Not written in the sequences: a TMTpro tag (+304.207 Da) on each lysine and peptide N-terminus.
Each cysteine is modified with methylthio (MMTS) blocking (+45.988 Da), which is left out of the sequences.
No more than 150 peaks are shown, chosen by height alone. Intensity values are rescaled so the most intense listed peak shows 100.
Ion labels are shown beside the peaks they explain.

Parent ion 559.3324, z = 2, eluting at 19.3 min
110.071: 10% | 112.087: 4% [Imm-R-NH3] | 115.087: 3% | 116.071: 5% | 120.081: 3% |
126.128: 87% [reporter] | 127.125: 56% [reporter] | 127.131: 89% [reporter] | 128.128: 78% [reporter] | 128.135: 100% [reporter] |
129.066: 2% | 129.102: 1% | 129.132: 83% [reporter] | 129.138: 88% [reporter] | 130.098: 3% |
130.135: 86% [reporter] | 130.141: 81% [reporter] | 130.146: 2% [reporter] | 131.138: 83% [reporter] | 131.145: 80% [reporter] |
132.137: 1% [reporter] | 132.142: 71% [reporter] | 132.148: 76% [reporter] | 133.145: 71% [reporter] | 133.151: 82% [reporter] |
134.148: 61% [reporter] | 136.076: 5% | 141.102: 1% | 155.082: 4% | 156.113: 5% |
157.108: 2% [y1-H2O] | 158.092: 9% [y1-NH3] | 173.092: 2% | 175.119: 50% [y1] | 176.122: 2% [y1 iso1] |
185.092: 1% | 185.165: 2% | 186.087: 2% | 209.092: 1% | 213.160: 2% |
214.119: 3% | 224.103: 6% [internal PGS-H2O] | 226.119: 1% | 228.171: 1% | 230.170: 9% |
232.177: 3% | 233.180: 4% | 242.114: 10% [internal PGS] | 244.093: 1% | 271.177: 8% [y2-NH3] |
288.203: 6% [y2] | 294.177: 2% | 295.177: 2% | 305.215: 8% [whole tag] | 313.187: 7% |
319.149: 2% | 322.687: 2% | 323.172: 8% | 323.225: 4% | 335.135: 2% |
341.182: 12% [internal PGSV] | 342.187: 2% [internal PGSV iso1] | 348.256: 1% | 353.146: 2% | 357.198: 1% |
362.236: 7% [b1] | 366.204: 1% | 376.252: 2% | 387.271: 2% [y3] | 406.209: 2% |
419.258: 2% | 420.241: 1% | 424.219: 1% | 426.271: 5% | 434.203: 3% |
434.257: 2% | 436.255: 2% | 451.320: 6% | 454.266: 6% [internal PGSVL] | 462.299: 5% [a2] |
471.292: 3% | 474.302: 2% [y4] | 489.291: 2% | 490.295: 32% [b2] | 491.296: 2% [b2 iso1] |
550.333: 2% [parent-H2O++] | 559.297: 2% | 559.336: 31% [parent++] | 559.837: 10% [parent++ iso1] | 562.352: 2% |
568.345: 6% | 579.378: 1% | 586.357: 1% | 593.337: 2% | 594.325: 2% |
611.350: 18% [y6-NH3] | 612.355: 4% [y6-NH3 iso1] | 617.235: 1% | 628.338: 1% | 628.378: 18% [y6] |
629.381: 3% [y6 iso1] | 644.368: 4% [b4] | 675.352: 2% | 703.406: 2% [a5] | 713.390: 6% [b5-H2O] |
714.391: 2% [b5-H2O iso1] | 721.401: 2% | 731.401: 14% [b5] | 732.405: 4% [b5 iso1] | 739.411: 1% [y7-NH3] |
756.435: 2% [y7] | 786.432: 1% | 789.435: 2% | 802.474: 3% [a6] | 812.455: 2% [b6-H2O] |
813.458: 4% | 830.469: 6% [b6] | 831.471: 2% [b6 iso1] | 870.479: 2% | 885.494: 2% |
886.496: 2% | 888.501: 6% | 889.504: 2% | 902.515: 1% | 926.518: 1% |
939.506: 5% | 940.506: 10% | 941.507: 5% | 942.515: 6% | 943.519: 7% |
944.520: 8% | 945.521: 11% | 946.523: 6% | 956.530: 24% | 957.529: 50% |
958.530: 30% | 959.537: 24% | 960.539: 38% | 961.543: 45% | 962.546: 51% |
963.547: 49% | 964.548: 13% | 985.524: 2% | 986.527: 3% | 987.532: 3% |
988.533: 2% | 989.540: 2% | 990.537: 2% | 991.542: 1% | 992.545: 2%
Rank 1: GQPGSVLR
ID confidence: secure, 99%
Mods: only the fixed ones; Share of listed intensity explained: 73%; Protein: Ribonuclease inhibitor (RNH1, P13489); Protein positions: 366-373; Specificity: one end was not made by the enzyme; Residues the ladder does not order: P3-G4

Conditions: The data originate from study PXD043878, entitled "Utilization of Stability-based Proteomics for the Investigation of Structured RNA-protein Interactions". In terms of species, the sample is from Homo sapiens. Experimental condition: strain: LNCaP; material: nuclear lysate. Enzyme: trypsin. Instrument = Orbitrap Exploris 480; fragmentation = HCD.